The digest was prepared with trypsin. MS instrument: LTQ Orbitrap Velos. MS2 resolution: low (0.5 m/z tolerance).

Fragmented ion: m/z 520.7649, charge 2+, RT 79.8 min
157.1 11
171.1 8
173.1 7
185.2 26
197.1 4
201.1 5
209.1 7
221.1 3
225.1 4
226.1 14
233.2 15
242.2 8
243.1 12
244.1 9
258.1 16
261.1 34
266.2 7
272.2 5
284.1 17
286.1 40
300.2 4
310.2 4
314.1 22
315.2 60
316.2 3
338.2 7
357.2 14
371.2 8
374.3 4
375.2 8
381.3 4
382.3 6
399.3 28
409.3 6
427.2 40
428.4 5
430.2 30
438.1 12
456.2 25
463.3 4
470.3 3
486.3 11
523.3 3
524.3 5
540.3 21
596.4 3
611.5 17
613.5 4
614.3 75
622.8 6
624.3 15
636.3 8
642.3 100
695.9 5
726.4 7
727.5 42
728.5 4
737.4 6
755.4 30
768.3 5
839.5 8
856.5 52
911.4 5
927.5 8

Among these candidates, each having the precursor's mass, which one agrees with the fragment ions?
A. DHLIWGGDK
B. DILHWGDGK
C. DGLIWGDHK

DGLIWGDHK, choice C. Per candidate, the matched b and y ions number 2 for A, 1 for B and 8 for C.

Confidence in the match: high, 99%
Assigned peaks: y2 284.1 | y4 456.2 | y5 642.3 | y6 755.4 | y8++ 463.3 | b2 173.1 | b3 286.1 | y2-H2O 266.2 | y4-H2O 438.1 | y6-H2O 737.4 | a3 258.1 | a4 371.2 | y3 or b4 399.3 | b6-H2O or y5-H2O 624.3